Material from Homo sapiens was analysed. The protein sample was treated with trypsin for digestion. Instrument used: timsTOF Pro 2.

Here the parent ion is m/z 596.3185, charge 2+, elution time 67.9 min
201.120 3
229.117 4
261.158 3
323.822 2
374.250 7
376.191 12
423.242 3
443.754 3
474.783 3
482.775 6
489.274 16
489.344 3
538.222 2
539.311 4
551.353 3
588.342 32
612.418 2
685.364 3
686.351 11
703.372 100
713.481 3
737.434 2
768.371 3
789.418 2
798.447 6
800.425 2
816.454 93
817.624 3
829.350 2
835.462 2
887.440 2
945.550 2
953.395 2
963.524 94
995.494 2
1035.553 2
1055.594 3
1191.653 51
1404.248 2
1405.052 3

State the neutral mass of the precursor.
Multiplying (m/z − 1.00728) by 2 gives a neutral mass of 1190.622 Da.

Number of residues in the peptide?
Its length is 10 residues.

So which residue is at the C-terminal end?
The residue is arginine (R).

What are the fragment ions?
y3	374.250
y5	588.342
y7	816.454
y8	963.524
b2	229.117
b3	376.191
b4	489.274
b6	703.372
y6-NH3	686.351
y7-H2O	798.447
b6-H2O	685.364
a2	201.120
int. LF	261.158

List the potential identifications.
DLFLDVDKAR
Reliability: 0.99

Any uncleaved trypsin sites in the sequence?
1 left uncut: after K8.

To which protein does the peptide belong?
Envoplakin-like protein (EVPLL, A8MZ36), residues 51 to 60; it is shared, with other genes numbering 1.

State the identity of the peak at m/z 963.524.
m/z 963.524 is labelled y8, which refers to the last 8 residues (FLDVDKAR), charge 1+.